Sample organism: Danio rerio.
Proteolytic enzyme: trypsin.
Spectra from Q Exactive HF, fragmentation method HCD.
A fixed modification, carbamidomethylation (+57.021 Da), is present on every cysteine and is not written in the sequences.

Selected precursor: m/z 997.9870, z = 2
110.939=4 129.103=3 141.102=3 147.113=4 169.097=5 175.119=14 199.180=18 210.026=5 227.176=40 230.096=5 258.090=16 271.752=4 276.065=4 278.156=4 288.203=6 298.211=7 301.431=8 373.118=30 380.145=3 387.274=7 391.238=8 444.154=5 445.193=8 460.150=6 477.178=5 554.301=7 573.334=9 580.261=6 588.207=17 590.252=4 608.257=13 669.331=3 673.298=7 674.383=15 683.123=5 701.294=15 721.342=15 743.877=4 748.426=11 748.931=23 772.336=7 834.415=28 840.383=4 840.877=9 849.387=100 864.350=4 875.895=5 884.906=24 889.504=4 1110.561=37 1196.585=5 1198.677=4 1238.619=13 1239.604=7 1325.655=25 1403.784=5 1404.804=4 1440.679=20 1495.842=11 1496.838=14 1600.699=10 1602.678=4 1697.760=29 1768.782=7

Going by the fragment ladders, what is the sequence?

The 2+ precursor ion, m/z 997.9870, has neutral mass 1993.959 Da.

In the y series, reading runs from the C-terminus and begins at water plus a proton (19.018):
y1 175.119: +156.101 = R
y2 288.203: +113.084 = L/I
y3 387.274: +99.071 = V
y 573.334: +186.060 = maybe W, or A + D, or E + G; order not shown
y 674.383: +101.049 = T
y 834.415: +160.032 = C(+57.02)
y 1110.561: +276.146 = maybe L/I + Y; order not shown
y 1238.619: +128.058 = Q
y 1325.655: +87.036 = S
y 1440.679: +115.024 = D
y 1600.699: +160.020 = C(+57.02)
y 1697.760: +97.061 = P
y 1768.782: +71.022 = A
Remaining mass between the last y ion and MH+: 226.18 = a mass that would fit L/I + L/I

b series, N-terminal residue first, counted from a proton (1.007):
b2 227.176: +226.169 = a mass that would fit L/I + L/I
b3 298.211: +71.035 = A

From these steps alone: {226.169}APCDSQ{276.146}CT{186.060}VLR. L = Leu or Ile.

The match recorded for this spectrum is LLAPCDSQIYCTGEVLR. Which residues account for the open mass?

Gap 226.169 -> LL (226.168)
Gap 276.146 -> IY (276.147)
Gap 186.060 -> GE (186.064)
The whole peptide comes to 1993.960 Da, against 1993.959 measured.

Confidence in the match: very high, 99%
Ion assignments:
175.119  y1
288.203  y2
387.274  y3
573.334  y5
674.383  y6
834.415  y7
1110.561  y9
1238.619  y10
1325.655  y11
1440.679  y12
1600.699  y13
1697.760  y14
849.387  y14^2
1768.782  y15
884.906  y15^2
227.176  b2
298.211  b3
840.383  y14-18^2
840.877  y14-17^2
875.895  y15-18^2
199.180  a2
141.102  int AP-28
169.097  int AP
230.096  int PC-28
258.090  int PC
276.065  int CD
373.118  int PCD
444.154  int APCD
460.150  int PCDS
588.207  int PCDSQ
701.294  int PCDSQI